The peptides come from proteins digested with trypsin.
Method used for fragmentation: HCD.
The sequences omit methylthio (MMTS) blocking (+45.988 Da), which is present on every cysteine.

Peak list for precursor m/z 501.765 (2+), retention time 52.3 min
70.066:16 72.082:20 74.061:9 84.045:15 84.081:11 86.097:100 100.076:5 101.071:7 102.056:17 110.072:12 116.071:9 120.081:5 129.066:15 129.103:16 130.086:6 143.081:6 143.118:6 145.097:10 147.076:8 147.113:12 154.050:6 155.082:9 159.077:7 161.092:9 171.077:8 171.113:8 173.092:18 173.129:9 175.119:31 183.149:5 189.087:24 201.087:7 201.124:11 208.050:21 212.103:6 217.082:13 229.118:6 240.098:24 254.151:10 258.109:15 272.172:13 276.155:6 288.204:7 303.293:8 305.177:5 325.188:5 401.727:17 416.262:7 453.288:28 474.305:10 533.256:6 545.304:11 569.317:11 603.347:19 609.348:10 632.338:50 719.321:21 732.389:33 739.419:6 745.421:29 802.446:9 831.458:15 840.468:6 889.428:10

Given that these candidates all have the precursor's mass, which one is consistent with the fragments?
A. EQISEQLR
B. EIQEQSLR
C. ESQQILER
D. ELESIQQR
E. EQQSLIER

Option A, EQISEQLR. Matches (b and y ions) = 7 for A, 3 for B, 2 for C, 1 for D and 3 for E.

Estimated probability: 0.99
Interpreted peaks: 175.119 -> y1 | 288.204 -> y2 | 416.262 -> y3 | 545.304 -> y4 | 632.338 -> y5 | 745.421 -> y6 | 258.109 -> b2 | 240.098 -> b2-H2O | 102.056 -> a1 | 84.045 -> imm. E-H2O | 86.097 -> imm. L/I | 101.071 -> imm. Q